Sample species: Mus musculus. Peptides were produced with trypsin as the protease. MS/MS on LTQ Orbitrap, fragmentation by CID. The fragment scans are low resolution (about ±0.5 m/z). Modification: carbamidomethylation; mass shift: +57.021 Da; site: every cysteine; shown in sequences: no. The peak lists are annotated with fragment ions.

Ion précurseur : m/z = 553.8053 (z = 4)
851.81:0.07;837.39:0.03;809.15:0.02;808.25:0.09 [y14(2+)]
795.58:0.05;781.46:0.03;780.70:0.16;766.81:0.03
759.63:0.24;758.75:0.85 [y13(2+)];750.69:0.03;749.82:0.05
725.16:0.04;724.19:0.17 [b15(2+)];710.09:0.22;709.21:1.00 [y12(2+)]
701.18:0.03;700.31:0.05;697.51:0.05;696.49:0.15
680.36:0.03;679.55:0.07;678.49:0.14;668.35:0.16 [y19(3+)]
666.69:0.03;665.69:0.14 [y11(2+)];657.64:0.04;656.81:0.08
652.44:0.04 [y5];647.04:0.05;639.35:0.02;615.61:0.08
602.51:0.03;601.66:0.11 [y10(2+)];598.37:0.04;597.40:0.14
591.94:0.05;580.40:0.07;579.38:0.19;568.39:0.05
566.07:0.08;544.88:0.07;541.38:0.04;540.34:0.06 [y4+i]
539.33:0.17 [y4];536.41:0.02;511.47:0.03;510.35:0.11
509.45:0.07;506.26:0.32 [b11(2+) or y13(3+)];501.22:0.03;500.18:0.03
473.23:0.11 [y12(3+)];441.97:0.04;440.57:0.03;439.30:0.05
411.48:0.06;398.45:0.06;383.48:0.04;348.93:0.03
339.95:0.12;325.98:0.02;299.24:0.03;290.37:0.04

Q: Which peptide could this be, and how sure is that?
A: {"(pyro)-QVSAAASVVSQALHDLLQHVR": 0.90}

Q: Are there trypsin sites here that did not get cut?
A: None.

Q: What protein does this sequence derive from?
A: Talin-2 (Tln2, Q71LX4), residues 770 to 790.